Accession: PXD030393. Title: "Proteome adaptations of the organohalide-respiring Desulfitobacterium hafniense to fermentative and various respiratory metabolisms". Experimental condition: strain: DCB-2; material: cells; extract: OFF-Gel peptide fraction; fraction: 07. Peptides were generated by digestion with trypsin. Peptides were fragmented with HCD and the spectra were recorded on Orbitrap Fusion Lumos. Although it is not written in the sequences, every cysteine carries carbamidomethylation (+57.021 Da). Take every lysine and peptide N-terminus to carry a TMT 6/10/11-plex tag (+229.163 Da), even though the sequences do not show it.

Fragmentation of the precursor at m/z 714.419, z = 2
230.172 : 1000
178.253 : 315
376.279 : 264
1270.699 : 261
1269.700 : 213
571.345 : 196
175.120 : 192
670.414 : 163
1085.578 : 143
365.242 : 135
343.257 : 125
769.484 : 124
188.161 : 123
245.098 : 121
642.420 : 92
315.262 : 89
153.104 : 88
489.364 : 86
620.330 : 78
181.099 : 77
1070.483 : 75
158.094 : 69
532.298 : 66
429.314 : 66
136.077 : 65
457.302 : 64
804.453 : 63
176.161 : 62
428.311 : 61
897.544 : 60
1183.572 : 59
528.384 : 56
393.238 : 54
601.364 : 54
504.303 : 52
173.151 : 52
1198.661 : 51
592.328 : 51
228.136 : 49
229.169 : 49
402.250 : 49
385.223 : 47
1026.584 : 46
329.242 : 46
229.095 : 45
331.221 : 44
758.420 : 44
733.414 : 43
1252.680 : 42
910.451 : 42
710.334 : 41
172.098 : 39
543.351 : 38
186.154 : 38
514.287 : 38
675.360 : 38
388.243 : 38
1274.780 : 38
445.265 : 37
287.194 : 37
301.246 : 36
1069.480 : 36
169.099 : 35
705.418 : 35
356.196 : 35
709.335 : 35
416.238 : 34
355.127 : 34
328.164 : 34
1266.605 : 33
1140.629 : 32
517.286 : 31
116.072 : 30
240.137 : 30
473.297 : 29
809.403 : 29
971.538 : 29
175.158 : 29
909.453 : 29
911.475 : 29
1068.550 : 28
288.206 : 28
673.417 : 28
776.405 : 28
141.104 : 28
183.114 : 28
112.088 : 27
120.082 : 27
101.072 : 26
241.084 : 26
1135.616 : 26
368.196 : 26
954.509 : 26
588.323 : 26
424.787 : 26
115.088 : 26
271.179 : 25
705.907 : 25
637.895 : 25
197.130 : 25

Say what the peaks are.
| m/z | ion |
|---|---|
| 175.120 | y1 +R |
| 288.206 | y2 +L |
| 402.250 | y3 +N |
| 758.420 | y6 +VQE |
| 971.538 | y8 +NV |
| 1085.578 | y9 +N |
| 343.257 | b1 +L |
| 457.302 | b2 +N |
| 571.345 | b3 +N |
| 670.414 | b4 +V |
| 769.484 | b5 +V |
| 897.544 | b6 +Q |
| 1026.584 | b7 +E |
| 1140.629 | b8 +N |
| 158.094 | y1-NH3 |
| 271.179 | y2-NH3 |
| 385.223 | y3-NH3 |
| 954.509 | y8-NH3 |
| 1068.550 | y9-NH3 |
| 315.262 | a1 |
| 543.351 | a3 |
| 642.420 | a4 |
| 705.418 | parent-H2O++ |
| 705.907 | parent-NH3++ |
| 328.164 | NNV internal |
| 101.072 | immonium Q |
| 112.088 | immonium R-NH3 |
| 230.172 | whole tag |

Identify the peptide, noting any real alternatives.
- LNNVVQENLR (99%)

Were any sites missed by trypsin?
The peptide contains none.

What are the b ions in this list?
b1, b2, b3, b4, b5, b6, b7 and b8.